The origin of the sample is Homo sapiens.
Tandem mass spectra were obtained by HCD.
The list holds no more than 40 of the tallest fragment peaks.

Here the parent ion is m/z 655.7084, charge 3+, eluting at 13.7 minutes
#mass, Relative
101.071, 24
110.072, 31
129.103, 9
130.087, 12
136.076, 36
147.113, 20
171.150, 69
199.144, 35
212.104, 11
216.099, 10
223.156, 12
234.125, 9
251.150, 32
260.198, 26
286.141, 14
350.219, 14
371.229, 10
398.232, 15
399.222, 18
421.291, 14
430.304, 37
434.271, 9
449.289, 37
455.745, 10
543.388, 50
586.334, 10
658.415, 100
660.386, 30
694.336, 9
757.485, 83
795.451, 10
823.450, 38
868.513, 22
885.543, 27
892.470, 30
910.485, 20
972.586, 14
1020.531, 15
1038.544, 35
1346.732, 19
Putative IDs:
- (ac)-KVVLHPNYSQVDIGLIK (prob. 0.98)
Calculated monoisotopic mass: 1964.1095 Da; Matched intensity: 74%; Backbone bonds with an ion: 8 of 16; Protein: Haptoglobin (HP, P00738); Residues: 235-251; Measured neutral mass: 1964.103 Da; Residues the ladder does not order: K1-H5, P6-S9, G14-L15
Ion assignments: 147.113 (y(1)), 260.198 (y(2)), 430.304 (y(4)), 543.388 (y(5)), 658.415 (y(6)), 757.485 (y(7)), 885.543 (y(8)), 1346.732 (y(12)), 129.103 (y(1)-H2O), 130.087 (y(1)-NH3), 868.513 (y(8)-NH3), 434.271 (y(8)-H2O²⁺), 171.150 (int VV-CO), 199.144 (int VV), 212.104 (int PN), 216.099 (int SQ), 223.156 (int LH-CO), 251.150 (int LH), 286.141 (int DIG), 350.219 (int VLH), 399.222 (int DIGL), 449.289 (int VVLH), 101.071 (Imm-Q), 110.072 (Imm-H), 136.076 (Imm-Y)